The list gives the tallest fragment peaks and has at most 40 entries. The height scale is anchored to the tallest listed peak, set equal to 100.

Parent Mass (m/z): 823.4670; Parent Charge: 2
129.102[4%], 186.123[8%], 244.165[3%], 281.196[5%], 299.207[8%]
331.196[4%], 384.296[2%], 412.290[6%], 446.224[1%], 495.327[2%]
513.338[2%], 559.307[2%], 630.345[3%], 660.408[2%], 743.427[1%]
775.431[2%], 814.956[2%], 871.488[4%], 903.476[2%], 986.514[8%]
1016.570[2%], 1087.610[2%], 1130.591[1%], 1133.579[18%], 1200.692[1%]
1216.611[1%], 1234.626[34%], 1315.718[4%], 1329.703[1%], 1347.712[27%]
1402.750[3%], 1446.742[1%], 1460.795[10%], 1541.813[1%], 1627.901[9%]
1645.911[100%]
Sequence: GKILTFDQLALDSPK
Probability: 99%
Modified residues: none
Explained intensity: 94%
Protein's organism: Bos taurus
Neutral mass: 1644.919 Da
Order not shown by the fragments: G1-K2, P14-K15
What each peak is: y2 +PK at 244.165, y3 +S at 331.196, y4 +D at 446.224, y5 +L at 559.307, y6 +A at 630.345, y7 +L at 743.427, y8 +Q at 871.488, y9 +D at 986.514, y10 +F at 1133.579, y11 +T at 1234.626, y12 +L at 1347.712, y13 +I at 1460.795, b2 +GK at 186.123, b3 +I at 299.207, b4 +L at 412.290, b5 +T at 513.338, b6 +F at 660.408, b7 +D at 775.431, b9 +QL at 1016.570, b10 +A at 1087.610, b11 +L at 1200.692, b12 +D at 1315.718, b13 +S at 1402.750, y1-H2O at 129.102, y11-H2O at 1216.611, y12-H2O at 1329.703, b3-H2O at 281.196, b5-H2O at 495.327, a4 at 384.296, precursor at 1645.911

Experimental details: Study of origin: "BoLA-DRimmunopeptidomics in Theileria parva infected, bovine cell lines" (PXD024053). Sample species: Bos taurus. The samples were not digested with a protease.